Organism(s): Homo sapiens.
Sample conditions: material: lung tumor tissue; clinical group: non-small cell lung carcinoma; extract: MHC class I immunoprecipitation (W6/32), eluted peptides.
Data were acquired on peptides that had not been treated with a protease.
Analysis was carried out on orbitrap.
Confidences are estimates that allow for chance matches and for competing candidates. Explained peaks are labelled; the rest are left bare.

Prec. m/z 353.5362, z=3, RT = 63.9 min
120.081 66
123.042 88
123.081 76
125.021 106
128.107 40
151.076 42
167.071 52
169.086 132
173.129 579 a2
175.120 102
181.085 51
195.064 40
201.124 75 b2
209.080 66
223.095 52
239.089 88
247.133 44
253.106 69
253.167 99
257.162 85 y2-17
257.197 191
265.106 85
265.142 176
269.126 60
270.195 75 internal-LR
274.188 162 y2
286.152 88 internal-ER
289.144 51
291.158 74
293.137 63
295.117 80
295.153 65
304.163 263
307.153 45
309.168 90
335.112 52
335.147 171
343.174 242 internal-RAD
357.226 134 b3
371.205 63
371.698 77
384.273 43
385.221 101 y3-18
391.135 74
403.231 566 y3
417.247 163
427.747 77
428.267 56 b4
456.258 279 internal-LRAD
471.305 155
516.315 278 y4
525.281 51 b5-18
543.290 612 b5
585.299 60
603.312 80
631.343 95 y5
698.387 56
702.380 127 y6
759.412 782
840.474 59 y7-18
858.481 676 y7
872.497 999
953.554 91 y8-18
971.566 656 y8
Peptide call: SLRADIERV
How sure: near certain, 99%
Next best: none found
Mods: none; Formula: C44H79N15O15; Monoisotopic mass: 1057.5880 Da; Backbone bonds with an ion: 7 of 8; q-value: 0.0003; Protein's organism: Homo sapiens